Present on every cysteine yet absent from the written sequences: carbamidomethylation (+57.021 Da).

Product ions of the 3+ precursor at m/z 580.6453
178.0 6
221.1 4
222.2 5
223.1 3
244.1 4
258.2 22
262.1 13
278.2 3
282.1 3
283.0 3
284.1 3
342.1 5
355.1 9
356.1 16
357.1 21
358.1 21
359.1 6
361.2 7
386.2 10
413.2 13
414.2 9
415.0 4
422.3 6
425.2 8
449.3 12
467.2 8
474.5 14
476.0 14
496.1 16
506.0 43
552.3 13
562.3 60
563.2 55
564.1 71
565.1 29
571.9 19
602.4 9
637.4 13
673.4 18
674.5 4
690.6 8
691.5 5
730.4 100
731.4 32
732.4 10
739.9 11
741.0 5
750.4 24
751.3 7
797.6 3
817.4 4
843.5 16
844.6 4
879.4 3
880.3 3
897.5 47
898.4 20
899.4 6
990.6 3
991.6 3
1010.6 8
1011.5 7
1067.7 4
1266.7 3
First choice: SGYSEIIFLGAQIVS[+27.9949]K (0.90)
Monoisotopic mass: 1738.9142 Da; Precursor error: -0.0 ppm; Share of listed intensity explained: 50%; Bonds covered: 10 of 15; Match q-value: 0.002; Species: Saccharomyces cerevisiae
Marked peaks:
- y2, 262.1
- y3, 361.2
- y4, 474.5
- y5, 602.4
- y6, 673.4
- y7, 730.4
- y8, 843.5
- y8^2+, 422.3
- y9, 990.6
- y9^2+, 496.1
- y10^2+, 552.3
- b6, 637.4
- b7, 750.4
- b8, 897.5
- b8^2+, 449.3
- b9, 1010.6
- b9^2+, 506.0
- b10, 1067.7
- b12, 1266.7
- b13^2+, 690.6
- b14^2+, 739.9
- b15^2+, 797.6
- y2-H2O, 244.1
- b8-H2O, 879.4
- y6 iso1, 674.5
- y7 iso1, 731.4
- b7 iso1, 751.3
- y8 iso1, 844.6
- b8 iso1, 898.4

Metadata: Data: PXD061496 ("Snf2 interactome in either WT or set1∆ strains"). Biological source: Saccharomyces cerevisiae. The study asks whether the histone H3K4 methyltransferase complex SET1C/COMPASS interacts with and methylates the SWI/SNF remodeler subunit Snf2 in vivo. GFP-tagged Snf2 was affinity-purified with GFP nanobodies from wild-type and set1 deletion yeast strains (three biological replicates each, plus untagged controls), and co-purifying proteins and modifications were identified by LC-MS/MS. Recorded for this sample: material: Snf2-GFP affinity purification; extract: GFP nanobody pull-down, in-gel trypsin digest. Protease used: trypsin. Source instrument: Orbitrap Fusion. The fragment scans are low resolution (about ±0.5 m/z).